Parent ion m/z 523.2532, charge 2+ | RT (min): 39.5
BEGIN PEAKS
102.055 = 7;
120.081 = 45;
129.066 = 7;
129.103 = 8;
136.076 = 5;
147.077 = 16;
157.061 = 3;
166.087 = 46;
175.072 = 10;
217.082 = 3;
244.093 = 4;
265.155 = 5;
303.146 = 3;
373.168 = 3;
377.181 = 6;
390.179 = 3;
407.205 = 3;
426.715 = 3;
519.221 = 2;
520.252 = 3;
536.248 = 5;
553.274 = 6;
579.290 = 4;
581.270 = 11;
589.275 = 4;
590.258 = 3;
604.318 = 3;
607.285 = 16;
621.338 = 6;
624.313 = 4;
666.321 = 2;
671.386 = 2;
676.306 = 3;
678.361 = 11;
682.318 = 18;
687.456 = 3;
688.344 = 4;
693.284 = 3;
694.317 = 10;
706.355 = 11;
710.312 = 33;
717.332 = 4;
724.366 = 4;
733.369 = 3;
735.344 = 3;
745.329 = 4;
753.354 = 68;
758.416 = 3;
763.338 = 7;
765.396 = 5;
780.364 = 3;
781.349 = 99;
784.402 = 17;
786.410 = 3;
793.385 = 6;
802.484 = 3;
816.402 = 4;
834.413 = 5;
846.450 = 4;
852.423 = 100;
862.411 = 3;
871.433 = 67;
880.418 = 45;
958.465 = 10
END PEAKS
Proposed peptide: SSSYREAVF
Certainty: high
Elemental formula: C46H68N12O16; Monoisotopic mass: 1044.4876 Da; Mass error: +4.0 ppm; Matched intensity: 79%; Backbone bonds with an ion: 8 of 8; Protein match: Ubiquitin-like protein 7 (UBL7, Q96S82); Order not fixed by the main ion series: none
Ions assigned:
102.055,imm(E)
120.081,imm(F)
136.076,imm(Y)
147.077,a2
157.061,b2-H2O
166.087,y1
175.072,b2
244.093,b3-H2O
265.155,y2
407.205,SYR internal
520.252,YREA internal
536.248,SYRE internal
553.274,a5
581.270,b5
621.338,y5
682.318,a6
693.284,b6-NH3
710.312,b6
753.354,a7
763.338,b7-H2O
781.349,b7
784.402,y6
852.423,a8
862.411,b8-H2O
871.433,y7
880.418,b8
958.465,y8

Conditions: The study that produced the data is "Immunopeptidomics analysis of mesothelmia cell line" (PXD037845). Taxonomy: Homo sapiens. Digestion protocol: none (no protease). Tandem mass spectra were obtained on Orbitrap Fusion.